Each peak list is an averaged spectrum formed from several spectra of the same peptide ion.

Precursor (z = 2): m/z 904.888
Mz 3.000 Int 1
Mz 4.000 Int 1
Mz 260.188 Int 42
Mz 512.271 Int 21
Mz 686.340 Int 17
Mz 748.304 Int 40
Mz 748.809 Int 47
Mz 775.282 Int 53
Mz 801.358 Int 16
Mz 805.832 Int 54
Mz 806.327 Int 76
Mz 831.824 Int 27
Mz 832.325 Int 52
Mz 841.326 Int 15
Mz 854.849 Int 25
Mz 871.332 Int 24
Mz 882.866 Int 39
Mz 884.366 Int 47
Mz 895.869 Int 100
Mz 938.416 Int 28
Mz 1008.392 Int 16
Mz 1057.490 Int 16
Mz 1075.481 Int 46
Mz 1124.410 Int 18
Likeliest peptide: TPDMSAMHHDSSHDLK (confidence 99%)
PTMs: none | Calculated monoisotopic mass: 1807.7618 Da | Backbone bonds with an ion: 9 of 15
Ions assigned:
m/z 895.869: precursor-18^2
m/z 806.327: y14^2 M+1
m/z 805.832: y14^2
m/z 775.282: b14^2
m/z 832.325: b15^2 M+1
m/z 748.809: y13^2 M+1
m/z 1075.481: y9
m/z 260.188: y2
m/z 748.304: y13^2
m/z 938.416: y8
m/z 831.824: b15^2
m/z 871.332: b8
m/z 512.271: y4
m/z 686.340: y6
m/z 1008.392: b9
m/z 1057.490: y9-18
m/z 801.358: y7

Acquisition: Sample organism: Zea mays. Fragmentation = CID.